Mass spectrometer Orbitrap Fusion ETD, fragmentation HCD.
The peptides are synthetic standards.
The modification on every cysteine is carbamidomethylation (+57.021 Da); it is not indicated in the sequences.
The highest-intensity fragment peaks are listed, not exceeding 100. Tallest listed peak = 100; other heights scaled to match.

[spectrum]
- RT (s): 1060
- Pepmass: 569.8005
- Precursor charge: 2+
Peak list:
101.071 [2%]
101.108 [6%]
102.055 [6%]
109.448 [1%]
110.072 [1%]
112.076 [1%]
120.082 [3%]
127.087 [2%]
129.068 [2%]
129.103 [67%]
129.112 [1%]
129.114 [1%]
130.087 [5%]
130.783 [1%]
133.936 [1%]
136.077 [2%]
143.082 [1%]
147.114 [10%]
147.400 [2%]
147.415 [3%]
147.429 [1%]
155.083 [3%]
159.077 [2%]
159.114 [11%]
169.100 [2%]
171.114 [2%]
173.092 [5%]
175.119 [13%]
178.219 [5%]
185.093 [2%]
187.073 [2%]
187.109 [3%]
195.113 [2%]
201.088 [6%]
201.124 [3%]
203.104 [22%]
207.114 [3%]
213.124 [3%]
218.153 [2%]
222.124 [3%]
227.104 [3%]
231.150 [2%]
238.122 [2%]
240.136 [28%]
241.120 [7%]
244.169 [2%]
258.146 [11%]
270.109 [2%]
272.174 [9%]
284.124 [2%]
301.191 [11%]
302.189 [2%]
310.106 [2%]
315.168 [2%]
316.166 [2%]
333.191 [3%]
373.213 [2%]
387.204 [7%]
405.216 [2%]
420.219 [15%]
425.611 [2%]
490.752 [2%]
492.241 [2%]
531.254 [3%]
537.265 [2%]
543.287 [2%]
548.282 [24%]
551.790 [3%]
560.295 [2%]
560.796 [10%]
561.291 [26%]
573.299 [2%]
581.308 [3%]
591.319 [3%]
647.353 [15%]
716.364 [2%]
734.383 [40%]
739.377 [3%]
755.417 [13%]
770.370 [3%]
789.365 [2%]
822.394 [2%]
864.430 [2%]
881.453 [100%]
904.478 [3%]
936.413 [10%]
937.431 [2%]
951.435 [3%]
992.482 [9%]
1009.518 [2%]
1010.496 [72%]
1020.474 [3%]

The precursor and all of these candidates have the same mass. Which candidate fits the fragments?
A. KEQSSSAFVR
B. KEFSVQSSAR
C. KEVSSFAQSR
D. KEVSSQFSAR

Select B (KEFSVQSSAR). Matched fragment ions of the b and y series: 4 for A, 11 for B, 4 for C and 5 for D.

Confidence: 99%
Ions assigned: 101.07 = immonium Q, 101.11 = a1, 102.06 = immonium E, 120.08 = immonium F, 129.11 = immonium R, 159.08 = internal SA, 159.11 = internal SV-CO, 169.10 = internal SV-H2O, 175.12 = y1, 187.11 = internal SV, 240.14 = b2-H2O, 241.12 = b2-NH3, 258.15 = b2, 315.17 = internal SVQ, 316.17 = y3-NH3, 333.19 = y3, 387.20 = b3-H2O, 405.22 = b3, 420.22 = y4, 531.25 = y5-NH3, 548.28 = y5, 560.80 = precursor-H2O^2+, 561.29 = precursor-NH3^2+, 591.32 = b5, 647.35 = y6, 734.38 = y7, 864.43 = y8-NH3, 881.45 = y8, 992.48 = y9-H2O, 1010.50 = y9